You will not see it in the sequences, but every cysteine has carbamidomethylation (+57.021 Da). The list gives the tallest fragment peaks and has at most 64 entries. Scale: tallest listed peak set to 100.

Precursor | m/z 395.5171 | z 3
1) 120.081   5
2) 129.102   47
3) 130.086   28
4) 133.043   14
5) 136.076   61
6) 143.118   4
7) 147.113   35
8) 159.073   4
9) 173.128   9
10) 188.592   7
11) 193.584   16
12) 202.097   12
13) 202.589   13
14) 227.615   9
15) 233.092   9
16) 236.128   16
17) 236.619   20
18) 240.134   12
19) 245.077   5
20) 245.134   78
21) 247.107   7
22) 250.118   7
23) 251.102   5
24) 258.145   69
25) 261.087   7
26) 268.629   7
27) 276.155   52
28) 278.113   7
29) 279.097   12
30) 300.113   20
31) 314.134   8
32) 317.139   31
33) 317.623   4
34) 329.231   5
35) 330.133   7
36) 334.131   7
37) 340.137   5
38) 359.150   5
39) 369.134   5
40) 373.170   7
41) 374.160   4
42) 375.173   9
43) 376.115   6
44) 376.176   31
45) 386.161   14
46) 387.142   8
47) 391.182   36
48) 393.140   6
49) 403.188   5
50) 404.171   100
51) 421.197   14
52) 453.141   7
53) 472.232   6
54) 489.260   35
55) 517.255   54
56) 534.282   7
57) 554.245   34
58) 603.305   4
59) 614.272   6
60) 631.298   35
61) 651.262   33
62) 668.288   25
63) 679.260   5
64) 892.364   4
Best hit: CRSINYDEK 0.99
Elemental formula: C48H77N15O18S
Calculated monoisotopic mass: 1183.5292 Da
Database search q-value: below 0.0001
Measured neutral mass: 1183.529 Da
Stretches of unproven order: C1-R2
Fragment annotation: y1 +K (147.11); y2 +E (276.16); y3 +D (391.18); y4 +Y (554.25); y5 +N (668.29); b2 +CR (317.14); b2 2+ (159.07); b3 +S (404.17); b3 2+ (202.59); b4 +I (517.26); b5 +N (631.30); y1-H2O (129.10); y1-NH3 (130.09); y2-H2O (258.15); y3-H2O (373.17); y3-NH3 (374.16); y5-NH3 (651.26); b2-NH3 (300.11); b3-H2O (386.16); b3-NH3 (387.14); b3-H2O 2+ (193.58); b5-NH3 (614.27); b7-NH3 (892.36); a1 (133.04); a3 (376.18); a4 (489.26); a5 (603.31); DE internal (245.08); NY-CO internal (250.12); YD-CO internal (251.10); NY internal (278.11); YD internal (279.10); NYD internal (393.14); immonium Y (136.08)

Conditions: Proteins were proteolysed with trypsin. The peptide ions were fragmented by HCD; the mass spectrometer was Orbitrap Exploris 480.